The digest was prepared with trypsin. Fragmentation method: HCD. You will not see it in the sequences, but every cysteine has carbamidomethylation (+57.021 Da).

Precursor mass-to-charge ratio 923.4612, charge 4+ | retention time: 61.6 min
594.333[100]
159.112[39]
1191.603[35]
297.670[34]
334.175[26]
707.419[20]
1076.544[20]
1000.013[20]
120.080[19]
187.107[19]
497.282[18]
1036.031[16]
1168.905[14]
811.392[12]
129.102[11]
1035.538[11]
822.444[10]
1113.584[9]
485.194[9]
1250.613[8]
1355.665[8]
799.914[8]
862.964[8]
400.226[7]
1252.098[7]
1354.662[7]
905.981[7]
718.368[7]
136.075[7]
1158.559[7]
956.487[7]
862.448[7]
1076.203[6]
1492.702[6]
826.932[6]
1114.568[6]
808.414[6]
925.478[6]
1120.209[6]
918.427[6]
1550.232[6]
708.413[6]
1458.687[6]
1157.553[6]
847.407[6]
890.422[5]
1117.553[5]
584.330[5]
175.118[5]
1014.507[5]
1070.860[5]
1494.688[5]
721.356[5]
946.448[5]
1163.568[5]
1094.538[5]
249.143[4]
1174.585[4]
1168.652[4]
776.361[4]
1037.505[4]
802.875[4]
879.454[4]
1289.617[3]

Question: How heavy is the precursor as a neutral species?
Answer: Take the m/z, subtract 1.00728, multiply what remains by 4, and you get 3689.816 Da.

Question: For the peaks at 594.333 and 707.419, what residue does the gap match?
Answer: Delta = 113.086; match: leucine or isoleucine (L/I) (residue mass 113.084).

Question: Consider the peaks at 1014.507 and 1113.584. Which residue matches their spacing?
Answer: A residue mass of 99.068, that of valine (V), matches the observed gap of 99.077.

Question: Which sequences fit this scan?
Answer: SVFMPRPQAVGSSNYASTSAGLKYPGSGADLPPPQR (confidence 99%)

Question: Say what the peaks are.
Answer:
y1 +R 175.118
y3 +PQ 400.226
y4 +P 497.282
y4^2+ 249.143
y5 +P 594.333
y5^2+ 297.670
y6 +L 707.419
y7 +D 822.444
y11 1094.538
y12 +P 1191.603
y13 +Y 1354.662
y16^2+ +GLK 826.932
y17^2+ +A 862.448
y18^2+ +S 905.981
y19^2+ +T 956.487
y20^2+ +S 1000.013
y21^2+ +A 1035.538
y26^2+ 1289.617
y32^3+ 1076.203
y34^3+ +FM 1168.905
b2 +SV 187.107
b3 +F 334.175
b6 +MPR 718.368
b9 +PQA 1014.507
b10 +V 1113.584
b14 1458.687
b15^2+ +Y 811.392
b17^2+ +AS 890.422
b24^2+ 1250.613
b30^2+ 1492.702
y11-H2O 1076.544
y12-NH3 1174.585
y25-H2O^2+ 1252.098
b8-H2O 925.478
b14-NH3^2+ 721.356
b15-NH3^2+ 802.875
a2 159.112
PGSGAD internal 485.194
imm. F 120.080
imm. Y 136.075
y21^2+ 13C 1036.031
y13 13C 1355.665

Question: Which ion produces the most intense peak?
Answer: For m/z 594.333, the assignment is y5: the last 5 residues (PPPQR), charge 1+.